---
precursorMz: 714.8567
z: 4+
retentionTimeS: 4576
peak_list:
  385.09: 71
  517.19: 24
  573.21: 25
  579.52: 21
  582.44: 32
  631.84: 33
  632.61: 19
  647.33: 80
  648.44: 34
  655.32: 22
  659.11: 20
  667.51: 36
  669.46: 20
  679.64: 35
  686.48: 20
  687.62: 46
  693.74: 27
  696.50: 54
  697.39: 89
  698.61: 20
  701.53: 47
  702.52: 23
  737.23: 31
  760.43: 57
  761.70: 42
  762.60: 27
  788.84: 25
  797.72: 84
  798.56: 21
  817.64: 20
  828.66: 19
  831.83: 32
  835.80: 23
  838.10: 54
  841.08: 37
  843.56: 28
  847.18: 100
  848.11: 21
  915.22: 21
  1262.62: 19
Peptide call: YATAEEVANTIVFLASDAASAIN(+0.98)GTAQR via the M+1 peak, favoured
Explained peaks:
- y(6), 647.33
- y(7), 760.43
- y(14)++, 667.51
- y(17)++, 847.18
- b(14)++, 761.70
- b(16)++, 841.08
- y(13)++ or b(12)++, 631.84
- y(16)++ or b(15)++, 797.72
- y(13) or b(12), 1262.62
- y(6) M+1, 648.44

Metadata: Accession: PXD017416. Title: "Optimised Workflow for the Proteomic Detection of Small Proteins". The sample is from Bacillus subtilis subsp. subtilis str. 168. Conditions of this sample: strain: 168 trp+; material: cells (intracellular proteins); extract: Arg-C digest; method: LTQ Orbitrap Elite, CID. How were the ions fragmented? By CID. Fragment tolerance: 0.5 m/z.